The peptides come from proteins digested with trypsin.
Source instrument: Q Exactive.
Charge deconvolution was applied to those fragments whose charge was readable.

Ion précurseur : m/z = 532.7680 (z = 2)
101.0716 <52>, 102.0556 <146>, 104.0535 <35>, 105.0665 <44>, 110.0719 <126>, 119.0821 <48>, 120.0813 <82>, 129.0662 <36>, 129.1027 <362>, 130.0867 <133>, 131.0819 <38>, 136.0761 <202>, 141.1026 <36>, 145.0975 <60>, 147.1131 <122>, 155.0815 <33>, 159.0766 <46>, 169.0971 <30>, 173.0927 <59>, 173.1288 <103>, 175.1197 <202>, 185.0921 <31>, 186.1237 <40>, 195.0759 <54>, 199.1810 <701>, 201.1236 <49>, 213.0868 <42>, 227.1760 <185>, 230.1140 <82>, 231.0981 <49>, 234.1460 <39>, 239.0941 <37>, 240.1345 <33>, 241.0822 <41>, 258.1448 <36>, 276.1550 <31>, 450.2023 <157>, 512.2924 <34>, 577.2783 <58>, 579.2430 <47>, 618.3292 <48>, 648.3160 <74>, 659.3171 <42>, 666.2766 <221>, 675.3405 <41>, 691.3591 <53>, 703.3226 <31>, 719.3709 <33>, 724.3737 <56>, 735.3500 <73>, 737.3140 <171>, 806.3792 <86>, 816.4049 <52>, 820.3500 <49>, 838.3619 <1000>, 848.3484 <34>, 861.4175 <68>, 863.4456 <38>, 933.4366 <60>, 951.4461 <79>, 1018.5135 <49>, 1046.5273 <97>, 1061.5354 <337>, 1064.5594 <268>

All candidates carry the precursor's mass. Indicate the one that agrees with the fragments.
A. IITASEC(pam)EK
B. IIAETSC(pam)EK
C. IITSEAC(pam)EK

A: IITASEC(pam)EK.

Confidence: 90%
Peak annotations: 102.0556 (immonium E) | 129.1027 (y1-H2O+) | 130.0867 (y1-NH3+) | 131.0819 (internal AS-CO) | 145.0975 (internal TA-CO) | 147.1131 (y1+) | 155.0815 (internal TA-H2O) | 159.0766 (internal AS) | 173.0927 (internal TA) | 199.1810 (a2+) | 227.1760 (b2+) | 258.1448 (y2-H2O+) | 276.1550 (y2+) | 450.2023 (y3+) | 579.2430 (y4+) | 666.2766 (y5+) | 737.3140 (y6+) | 820.3500 (y7-H2O+) | 838.3619 (y7+) | 933.4366 (y8-H2O+) | 951.4461 (y8+)